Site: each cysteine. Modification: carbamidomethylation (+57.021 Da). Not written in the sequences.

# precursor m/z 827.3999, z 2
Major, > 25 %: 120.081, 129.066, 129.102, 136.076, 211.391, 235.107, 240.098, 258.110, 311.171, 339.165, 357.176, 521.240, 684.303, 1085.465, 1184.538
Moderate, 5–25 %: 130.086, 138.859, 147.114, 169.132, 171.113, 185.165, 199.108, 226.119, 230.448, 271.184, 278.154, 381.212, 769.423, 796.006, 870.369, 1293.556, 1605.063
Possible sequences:
#1 EQVIVNTWYGGEMK: near certain
Modifications: none; Chemical formula: C74H112N18O23S; Precursor error: -1.0 ppm; Explained intensity: 62%; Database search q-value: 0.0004; Neutral mass: 1652.785 Da; Stretches of unproven order: E1-Q2, N6-T7, G10-E12
Ion assignments:
129.102: y1-H2O
130.086: y1-NH3
136.076: immonium Y
147.114: y1
240.098: b2-H2O
258.110: b2
278.154: y2
339.165: b3-H2O
357.176: b3
521.240: y5
684.303: y6
870.369: y7
1085.465: y9
1184.538: y10

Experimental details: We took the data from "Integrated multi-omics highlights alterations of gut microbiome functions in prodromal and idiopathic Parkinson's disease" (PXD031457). The sample: organism: human gut metagenome; material: feces. The enzyme used for digestion was trypsin. The instrument in this experiment was Q Exactive HF.